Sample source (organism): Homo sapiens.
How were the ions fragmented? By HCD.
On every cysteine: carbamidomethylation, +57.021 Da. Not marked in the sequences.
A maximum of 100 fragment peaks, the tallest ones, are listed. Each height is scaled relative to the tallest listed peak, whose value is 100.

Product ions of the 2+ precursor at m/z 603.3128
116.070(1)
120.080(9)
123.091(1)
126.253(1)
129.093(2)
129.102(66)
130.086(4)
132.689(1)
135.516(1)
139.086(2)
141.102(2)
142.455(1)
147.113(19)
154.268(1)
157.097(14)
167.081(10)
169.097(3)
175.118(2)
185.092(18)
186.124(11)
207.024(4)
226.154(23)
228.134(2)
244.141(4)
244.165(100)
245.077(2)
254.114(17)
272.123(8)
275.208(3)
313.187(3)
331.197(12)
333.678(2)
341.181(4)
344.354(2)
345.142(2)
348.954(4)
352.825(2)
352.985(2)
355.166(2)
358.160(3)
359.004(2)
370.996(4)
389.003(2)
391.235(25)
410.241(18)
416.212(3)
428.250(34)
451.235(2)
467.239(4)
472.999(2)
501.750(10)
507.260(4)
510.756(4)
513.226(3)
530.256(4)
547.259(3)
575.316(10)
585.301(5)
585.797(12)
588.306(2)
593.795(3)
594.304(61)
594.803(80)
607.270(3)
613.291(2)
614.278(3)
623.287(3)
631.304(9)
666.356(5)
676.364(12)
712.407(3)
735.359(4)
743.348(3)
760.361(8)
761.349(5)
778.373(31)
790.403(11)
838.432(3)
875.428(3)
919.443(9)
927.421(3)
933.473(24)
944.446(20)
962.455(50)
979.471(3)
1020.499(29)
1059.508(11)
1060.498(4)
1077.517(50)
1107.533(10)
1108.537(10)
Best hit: KGTENTFPSPK
Confidence: 99%
Formula: C53H84N14O18
Calculated monoisotopic mass: 1204.6088 Da
Error: +1.9 ppm
Explained intensity: 78%
Bonds covered: 10 of 10
From protein: Nuclear distribution protein nudE-like 1 (NDEL1, Q9GZM8)
Protein positions: 223-233
Organism: Homo sapiens
Observed mass: 1204.611 Da
Annotation:
y1	147.11
y2	244.17
y3	331.20
y4	428.25
y5	575.32
y6	676.36
y7	790.40
y8	919.44
y9	1020.50
y9^2	510.76
y10	1077.52
b2	186.12
b4	416.21
b5	530.26
b6	631.30
b7	778.37
b8	875.43
b9	962.46
b10	1059.51
y1-H2O	129.10
y1-NH3	130.09
y2-H2O	226.15
y3-H2O	313.19
y4-H2O	410.24
y9-H2O^2	501.75
y10-NH3	1060.50
b2-NH3	169.10
b5-NH3	513.23
b6-H2O	613.29
b6-NH3	614.28
b7-H2O	760.36
b7-NH3	761.35
b9-H2O	944.45
precursor-H2O^2	594.30
precursor-NH3^2	594.80
int(PS-CO)	157.10
int(PS-H2O)	167.08
int(PS)	185.09
int(TEN)	345.14
imm(F)	120.08